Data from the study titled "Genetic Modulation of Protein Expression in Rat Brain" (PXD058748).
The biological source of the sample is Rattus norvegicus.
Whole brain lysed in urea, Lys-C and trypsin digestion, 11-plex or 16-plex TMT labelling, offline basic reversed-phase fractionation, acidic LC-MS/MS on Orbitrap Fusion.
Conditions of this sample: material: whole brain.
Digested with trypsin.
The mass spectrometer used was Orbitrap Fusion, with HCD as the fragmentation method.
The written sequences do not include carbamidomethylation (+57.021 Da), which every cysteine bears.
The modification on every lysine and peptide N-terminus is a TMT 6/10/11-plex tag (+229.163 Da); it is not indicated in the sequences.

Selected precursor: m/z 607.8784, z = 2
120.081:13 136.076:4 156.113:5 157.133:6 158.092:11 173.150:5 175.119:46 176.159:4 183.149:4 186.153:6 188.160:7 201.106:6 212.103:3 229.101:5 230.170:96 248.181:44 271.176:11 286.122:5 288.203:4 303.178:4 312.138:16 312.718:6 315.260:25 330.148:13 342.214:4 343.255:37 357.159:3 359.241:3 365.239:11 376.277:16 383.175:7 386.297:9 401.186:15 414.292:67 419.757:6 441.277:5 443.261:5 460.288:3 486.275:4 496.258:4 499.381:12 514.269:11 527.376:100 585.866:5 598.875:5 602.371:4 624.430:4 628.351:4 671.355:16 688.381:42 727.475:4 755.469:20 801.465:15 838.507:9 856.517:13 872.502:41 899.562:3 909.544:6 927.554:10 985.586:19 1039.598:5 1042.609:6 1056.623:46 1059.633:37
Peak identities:
m/z 158.09: y1-NH3
m/z 175.12: y1
m/z 201.11: internal-PM-CO
m/z 229.10: internal-PM
m/z 230.17: tag ion
m/z 271.18: y2-NH3
m/z 288.20: y2
m/z 312.14: internal-PMT-H2O
m/z 315.26: a1
m/z 330.15: internal-PMT
m/z 342.21: y3-NH3
m/z 343.26: b1
m/z 359.24: y3
m/z 386.30: a2
m/z 401.19: internal-PMTA
m/z 414.29: b2
m/z 443.26: y4-NH3
m/z 460.29: y4
m/z 499.38: a3
m/z 514.27: internal-PMTAL
m/z 527.38: b3
m/z 598.88: parent-H2O^2
m/z 624.43: b4
m/z 671.36: y6-NH3
m/z 688.38: y6
m/z 727.48: a5
m/z 755.47: b5
m/z 801.47: y7
m/z 838.51: b6-H2O
m/z 856.52: b6
m/z 872.50: y8
m/z 899.56: a7
m/z 909.54: b7-H2O
m/z 927.55: b7
Assignment: LALPMTALR
Certainty: 0.99
Runners-up: none
Mods: only the fixed ones | Formula: C52[13C]4H100N13[15N]O13S | Intensity explained: 70% | Cleavages seen: 8 of 8 | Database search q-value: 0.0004 | Protein match: Leucine-rich repeat transmembrane protein FLRT3 (Flrt3, B1H234) | Species: Rattus norvegicus | Precursor neutral mass: 1213.742 Da | Order taken from the database: none